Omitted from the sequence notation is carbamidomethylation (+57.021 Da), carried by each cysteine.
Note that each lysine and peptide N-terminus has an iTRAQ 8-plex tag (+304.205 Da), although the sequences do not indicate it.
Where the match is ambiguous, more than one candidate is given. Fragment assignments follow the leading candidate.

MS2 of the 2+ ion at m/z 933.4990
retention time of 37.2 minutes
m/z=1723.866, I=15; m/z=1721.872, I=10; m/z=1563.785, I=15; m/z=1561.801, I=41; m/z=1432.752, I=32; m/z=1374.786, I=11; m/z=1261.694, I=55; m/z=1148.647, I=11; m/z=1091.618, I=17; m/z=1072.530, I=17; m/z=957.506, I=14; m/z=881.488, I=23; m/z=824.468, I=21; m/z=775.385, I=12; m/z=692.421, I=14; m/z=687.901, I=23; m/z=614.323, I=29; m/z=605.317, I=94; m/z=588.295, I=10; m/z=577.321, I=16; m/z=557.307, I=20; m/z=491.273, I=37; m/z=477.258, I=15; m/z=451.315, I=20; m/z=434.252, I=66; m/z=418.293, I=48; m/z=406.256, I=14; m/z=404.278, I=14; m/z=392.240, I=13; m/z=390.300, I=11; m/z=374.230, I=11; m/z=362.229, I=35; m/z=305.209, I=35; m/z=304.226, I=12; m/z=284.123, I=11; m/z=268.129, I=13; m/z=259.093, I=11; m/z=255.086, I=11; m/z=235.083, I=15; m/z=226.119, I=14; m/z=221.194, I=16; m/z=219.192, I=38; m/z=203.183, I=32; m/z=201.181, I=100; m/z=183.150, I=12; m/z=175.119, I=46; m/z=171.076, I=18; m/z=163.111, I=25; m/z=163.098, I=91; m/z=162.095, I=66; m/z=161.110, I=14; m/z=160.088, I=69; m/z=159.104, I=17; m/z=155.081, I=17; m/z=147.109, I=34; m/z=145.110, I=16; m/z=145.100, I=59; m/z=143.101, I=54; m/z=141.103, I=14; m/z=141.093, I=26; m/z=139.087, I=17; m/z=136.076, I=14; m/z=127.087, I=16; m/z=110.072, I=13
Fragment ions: b3 at 605.317 | b1 at 434.252 | y13 at 1261.694 | y1 at 175.119 | b2 at 491.273 | y15 at 1432.752 | y6 at 614.323 | y9 at 881.488 | y8 at 824.468 | y5 at 557.307 | y11 at 1091.618 | a3 at 577.321 | a1 at 406.256 | int. P(+15.99)GP at 268.129 | b5 at 775.385 | y12 at 1148.647 | int. GP(+15.99)P(+15.99) at 284.123 | b3-NH3 at 588.295
Suggested sequence: EGNP(+15.99)GPLGPIGP(+15.99)P(+15.99)GVR, likely

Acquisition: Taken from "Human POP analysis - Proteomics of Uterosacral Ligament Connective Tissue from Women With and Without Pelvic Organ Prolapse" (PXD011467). Sample species: Homo sapiens. Conditions of this sample: material: uterosacral ligament connective tissue. The digest was prepared with trypsin. MS/MS acquired on Q Exactive.